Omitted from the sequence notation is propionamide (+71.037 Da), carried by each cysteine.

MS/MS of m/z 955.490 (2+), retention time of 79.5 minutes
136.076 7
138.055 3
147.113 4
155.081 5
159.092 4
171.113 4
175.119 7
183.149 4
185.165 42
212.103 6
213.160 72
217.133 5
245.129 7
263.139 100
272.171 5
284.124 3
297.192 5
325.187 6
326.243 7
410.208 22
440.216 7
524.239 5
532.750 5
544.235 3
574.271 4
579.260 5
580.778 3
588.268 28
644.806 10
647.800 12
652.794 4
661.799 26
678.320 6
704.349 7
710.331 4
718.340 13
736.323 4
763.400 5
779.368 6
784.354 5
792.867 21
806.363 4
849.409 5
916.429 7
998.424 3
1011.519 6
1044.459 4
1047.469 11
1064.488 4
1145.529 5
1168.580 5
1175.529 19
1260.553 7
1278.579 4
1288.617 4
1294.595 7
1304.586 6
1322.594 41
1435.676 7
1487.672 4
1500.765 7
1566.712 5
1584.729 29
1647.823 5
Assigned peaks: 263.139 is y2 +PF, 410.208 is y3 +F, 806.363 is y6 +HMQ, 1145.529 is y9 +THT, 1260.553 is y10 +D, 1487.672 is y13 +GGI, 1584.729 is y14 +P, 792.867 is y14^2+, 849.409 is y15^2+ +L, 213.160 is b2 +LV, 326.243 is b3 +L, 1500.765 is b14, 1647.823 is b15 +F, 245.129 is y2-H2O, 678.320 is y11-H2O^2+, 1566.712 is y14-H2O, 784.354 is y14-NH3^2+, 185.165 is a2, 155.081 is int PG, 171.113 is int GI, 212.103 is int PGG, 325.187 is int LPGG, 440.216 is int PGGID, 544.235 is int HMQF
Putative IDs: {"LVLPGGIDTHTHMQFPF": 0.99}
Theoretical neutral mass: 1908.9556 Da | Bond coverage: 8 of 16 | Protein's organism: Bos taurus | Residues the ladder does not order: L1-V2, G5-I7, T9-T11, H12-Q14, P16-F17

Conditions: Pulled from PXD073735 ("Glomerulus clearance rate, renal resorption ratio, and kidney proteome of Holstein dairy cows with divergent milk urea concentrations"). In terms of species, the sample is from Bos taurus. The sample: strain: German Holstein; material: kidney cortex and medulla; medium: total mixed ration, 15% crude protein. Digestion enzyme: trypsin. Run on Q Exactive HF.